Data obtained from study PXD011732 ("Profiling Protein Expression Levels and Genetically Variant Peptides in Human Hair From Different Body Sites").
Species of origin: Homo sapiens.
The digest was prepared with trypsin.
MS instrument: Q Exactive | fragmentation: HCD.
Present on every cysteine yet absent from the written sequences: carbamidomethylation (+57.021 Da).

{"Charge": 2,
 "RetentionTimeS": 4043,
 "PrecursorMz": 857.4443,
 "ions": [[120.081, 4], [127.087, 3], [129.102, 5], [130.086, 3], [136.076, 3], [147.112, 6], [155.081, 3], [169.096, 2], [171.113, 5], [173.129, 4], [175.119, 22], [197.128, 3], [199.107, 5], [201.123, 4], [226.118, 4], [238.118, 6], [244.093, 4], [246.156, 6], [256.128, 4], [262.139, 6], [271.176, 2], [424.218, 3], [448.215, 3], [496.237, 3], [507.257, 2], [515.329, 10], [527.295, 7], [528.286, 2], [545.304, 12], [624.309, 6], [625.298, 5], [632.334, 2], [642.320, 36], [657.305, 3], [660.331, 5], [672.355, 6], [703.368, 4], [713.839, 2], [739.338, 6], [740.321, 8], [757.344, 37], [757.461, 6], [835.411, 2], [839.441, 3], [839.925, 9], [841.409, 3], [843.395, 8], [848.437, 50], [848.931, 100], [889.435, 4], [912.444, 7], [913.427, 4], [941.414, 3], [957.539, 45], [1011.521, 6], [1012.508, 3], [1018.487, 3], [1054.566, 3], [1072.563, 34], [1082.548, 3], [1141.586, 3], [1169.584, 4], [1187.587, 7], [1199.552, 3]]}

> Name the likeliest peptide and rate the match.
QLERDN[+0.9840]AELENLIR (firm, 99%)

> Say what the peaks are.
y1+: 175.119
int(EN): 244.093
y2-NH3+: 271.176
y4+: 515.329
b4+: 527.295
b5-H2O+: 624.309
b5-NH3+: 625.298
b5+: 642.320
b11++: 657.305
y11++: 672.355
b12++: 713.839
b6-H2O+: 739.338
b6-NH3+: 740.321
b6+: 757.344
y6+: 757.461
prec-H2O++: 848.437
prec-NH3++: 848.931
y8+: 957.539
y9-H2O+: 1054.566
y9+: 1072.563
y10-H2O+: 1169.584
y10+: 1187.587
b10+: 1199.552

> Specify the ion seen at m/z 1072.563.
The m/z 1072.563 peak is y9+, meaning the last 9 residues (NAELENLIR), charge 1+.

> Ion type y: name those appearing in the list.
y1, y4, y6, y8, y9, y10 and y11.

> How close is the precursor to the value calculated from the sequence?
The error is +2.8 ppm relative to the theoretical m/z of 857.4419.

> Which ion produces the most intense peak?
mz=848.931; ion=prec-NH3++; description=the whole peptide after loss of ammonia